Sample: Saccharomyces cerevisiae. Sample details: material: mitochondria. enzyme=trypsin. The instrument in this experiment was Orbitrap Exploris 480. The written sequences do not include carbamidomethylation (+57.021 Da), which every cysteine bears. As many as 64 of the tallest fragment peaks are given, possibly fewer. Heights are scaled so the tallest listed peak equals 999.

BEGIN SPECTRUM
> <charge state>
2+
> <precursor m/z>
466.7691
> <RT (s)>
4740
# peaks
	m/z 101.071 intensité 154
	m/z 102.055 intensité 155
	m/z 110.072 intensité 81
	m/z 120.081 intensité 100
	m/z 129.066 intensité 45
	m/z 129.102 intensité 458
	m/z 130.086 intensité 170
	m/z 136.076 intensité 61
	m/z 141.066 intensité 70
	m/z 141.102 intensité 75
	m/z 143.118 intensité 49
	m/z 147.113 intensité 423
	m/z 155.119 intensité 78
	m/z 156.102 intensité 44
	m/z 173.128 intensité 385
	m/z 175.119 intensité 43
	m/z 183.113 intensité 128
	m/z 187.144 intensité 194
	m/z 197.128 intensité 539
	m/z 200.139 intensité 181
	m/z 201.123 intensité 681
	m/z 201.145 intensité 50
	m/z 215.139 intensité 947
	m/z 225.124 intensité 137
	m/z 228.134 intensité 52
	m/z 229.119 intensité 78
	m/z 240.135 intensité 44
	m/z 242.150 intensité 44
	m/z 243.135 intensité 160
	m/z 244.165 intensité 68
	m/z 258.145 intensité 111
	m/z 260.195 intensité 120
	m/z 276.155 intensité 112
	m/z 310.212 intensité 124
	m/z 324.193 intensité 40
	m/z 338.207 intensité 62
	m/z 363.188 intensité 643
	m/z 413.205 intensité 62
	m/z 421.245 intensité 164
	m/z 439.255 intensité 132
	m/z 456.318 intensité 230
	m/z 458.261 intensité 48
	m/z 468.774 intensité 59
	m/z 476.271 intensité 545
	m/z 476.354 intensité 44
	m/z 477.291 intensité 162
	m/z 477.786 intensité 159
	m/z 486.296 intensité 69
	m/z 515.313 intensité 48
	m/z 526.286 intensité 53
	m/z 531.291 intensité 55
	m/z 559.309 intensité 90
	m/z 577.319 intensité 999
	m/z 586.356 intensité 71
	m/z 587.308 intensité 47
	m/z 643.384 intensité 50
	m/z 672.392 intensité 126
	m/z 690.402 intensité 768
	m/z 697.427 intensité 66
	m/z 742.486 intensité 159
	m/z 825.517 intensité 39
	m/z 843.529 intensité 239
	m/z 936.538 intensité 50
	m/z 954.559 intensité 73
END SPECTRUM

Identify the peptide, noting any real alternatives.
ELLTLSEK, probability 90%; ELITSLEK, probability 10%
Different peptides fit this precursor.

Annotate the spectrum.
102.055 a1, 129.102 y1-H2O, 130.086 y1-NH3, 147.113 y1, 173.128 internal LS-CO, 183.113 internal LS-H2O, 201.123 internal LS, 215.139 a2, 225.124 b2-H2O, 243.135 b2, 258.145 y2-H2O, 276.155 y2, 338.207 b3-H2O, 363.188 y3, 439.255 b4-H2O, 458.261 y4-H2O, 476.271 y4, 559.309 y5-H2O, 577.319 y5, 672.392 y6-H2O, 690.402 y6